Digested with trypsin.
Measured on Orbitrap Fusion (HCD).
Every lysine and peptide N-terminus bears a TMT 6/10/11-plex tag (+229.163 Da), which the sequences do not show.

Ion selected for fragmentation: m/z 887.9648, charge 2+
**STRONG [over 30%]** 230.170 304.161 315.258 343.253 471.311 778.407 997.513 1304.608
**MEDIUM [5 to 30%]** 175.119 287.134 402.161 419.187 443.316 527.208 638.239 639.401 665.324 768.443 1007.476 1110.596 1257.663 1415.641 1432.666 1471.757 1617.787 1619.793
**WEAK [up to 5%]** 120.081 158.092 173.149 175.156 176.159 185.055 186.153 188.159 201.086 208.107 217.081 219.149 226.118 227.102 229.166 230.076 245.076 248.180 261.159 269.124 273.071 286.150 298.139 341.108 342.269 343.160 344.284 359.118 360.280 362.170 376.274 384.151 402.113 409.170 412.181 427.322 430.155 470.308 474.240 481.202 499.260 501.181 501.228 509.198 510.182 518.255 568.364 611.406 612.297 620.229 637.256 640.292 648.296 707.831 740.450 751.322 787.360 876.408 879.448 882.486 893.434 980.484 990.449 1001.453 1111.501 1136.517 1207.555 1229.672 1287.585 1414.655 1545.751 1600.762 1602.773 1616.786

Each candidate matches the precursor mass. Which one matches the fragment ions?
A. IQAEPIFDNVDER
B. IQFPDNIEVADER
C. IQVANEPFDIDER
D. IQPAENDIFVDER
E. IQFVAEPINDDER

IQPAENDIFVDER (D). Series b and y, matched ions: 12 for A, 8 for B, 8 for C, 22 for D and 8 for E.

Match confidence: 0.99
Peak annotations: [(175.12, "y1"), (304.16, "y2"), (419.19, "y3"), (518.26, "y4"), (665.32, "y5"), (778.41, "y6"), (893.43, "y7"), (1007.48, "y8"), (1136.52, "y9"), (1207.56, "y10"), (1304.61, "y11"), (1432.67, "y12"), (343.25, "b1"), (471.31, "b2"), (568.36, "b3"), (639.40, "b4"), (768.44, "b5"), (882.49, "b6"), (997.51, "b7"), (1110.60, "b8"), (1257.66, "b9"), (1471.76, "b11"), (158.09, "y1-NH3"), (286.15, "y2-H2O"), (287.13, "y2-NH3"), (402.16, "y3-NH3"), (501.23, "y4-NH3"), (648.30, "y5-NH3"), (876.41, "y7-NH3"), (990.45, "y8-NH3"), (1287.59, "y11-NH3"), (1414.66, "y12-H2O"), (1415.64, "y12-NH3"), (707.83, "y12-H2O 2+"), (980.48, "b7-NH3"), (315.26, "a1"), (443.32, "a2"), (611.41, "a4"), (740.45, "a5"), (1229.67, "a9"), (879.45, "prec-NH3 2+"), (201.09, "internal AE"), (217.08, "internal DE-CO"), (226.12, "internal QP"), (230.08, "internal ND"), (245.08, "internal DE"), (261.16, "internal IF"), (298.14, "internal PAE"), (341.11, "internal END-H2O"), (343.16, "internal NDI"), (359.12, "internal END"), (362.17, "internal FVD"), (412.18, "internal PAEN"), (430.16, "internal AEND"), (527.21, "internal PAEND"), (640.29, "internal PAENDI"), (120.08, "immonium F"), (230.17, "cleaved tag")]